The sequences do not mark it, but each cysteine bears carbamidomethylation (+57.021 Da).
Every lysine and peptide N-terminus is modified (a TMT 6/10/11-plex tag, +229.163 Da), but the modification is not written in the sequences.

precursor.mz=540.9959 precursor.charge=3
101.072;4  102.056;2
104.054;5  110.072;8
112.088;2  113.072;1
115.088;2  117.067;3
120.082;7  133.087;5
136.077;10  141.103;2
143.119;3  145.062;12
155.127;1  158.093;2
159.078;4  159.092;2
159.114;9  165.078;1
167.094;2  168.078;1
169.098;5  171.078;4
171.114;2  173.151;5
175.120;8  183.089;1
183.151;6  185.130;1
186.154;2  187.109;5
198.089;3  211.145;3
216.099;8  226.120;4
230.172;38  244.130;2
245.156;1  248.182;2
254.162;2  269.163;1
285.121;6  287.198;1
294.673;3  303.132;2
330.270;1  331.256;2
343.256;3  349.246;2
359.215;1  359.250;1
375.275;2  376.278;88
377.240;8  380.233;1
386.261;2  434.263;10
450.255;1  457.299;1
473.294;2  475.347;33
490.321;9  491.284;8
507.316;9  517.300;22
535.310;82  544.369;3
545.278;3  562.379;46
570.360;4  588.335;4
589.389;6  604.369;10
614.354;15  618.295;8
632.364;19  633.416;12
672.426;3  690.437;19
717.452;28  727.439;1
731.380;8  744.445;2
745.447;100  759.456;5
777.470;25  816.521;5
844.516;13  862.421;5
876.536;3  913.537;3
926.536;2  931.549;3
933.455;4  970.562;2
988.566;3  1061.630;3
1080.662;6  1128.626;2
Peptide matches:
1. FGTPLVSGASVK (99%)
Mods: only the fixed ones
Elemental formula: C69[13C]8H127N15[15N]2O20
Calculated mass: 1619.9652 Da
Mass error: +0.4 ppm
Protein's organism: Cupriavidus necator
Observed mass: 1619.966 Da
Annotated peaks: {"117.07": "internal-SG-CO", "120.08": "F immonium", "145.06": "internal-SG", "159.08": "internal-GT", "159.11": "internal-VS-CO", "169.10": "internal-VS-H2O", "183.15": "internal-PL-CO", "187.11": "internal-VS", "198.09": "internal-SGA-H2O", "211.15": "internal-PL", "216.10": "internal-SGA", "226.12": "internal-VSG-H2O", "230.17": "intact tag", "244.13": "internal-VSG", "303.13": "internal-SGAS", "349.25": "a1", "359.25": "y1-NH3", "376.28": "y1", "377.24": "b1", "380.23": "y6-H2O 2+", "434.26": "b2", "475.35": "y2", "507.32": "a3", "517.30": "b3-H2O", "535.31": "b3", "544.37": "y3-H2O", "562.38": "y3", "604.37": "a4", "614.35": "b4-H2O", "632.36": "b4", "633.42": "y4", "672.43": "y5-H2O", "690.44": "y5", "717.45": "a5", "727.44": "b5-H2O", "745.45": "b5", "759.46": "y6-H2O", "777.47": "y6", "816.52": "a6", "844.52": "b6", "876.54": "y7", "913.54": "b7-H2O", "931.55": "b7", "970.56": "b8-H2O", "988.57": "b8", "1128.63": "b10-H2O"}

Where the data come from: The specimen is from Cupriavidus necator H16. Experimental condition: strain: H16; material: cells. Proteins were digested with trypsin. The instrument used was Q Exactive. Fragment peaks have been charge-reduced to 1+ wherever their charge could be determined.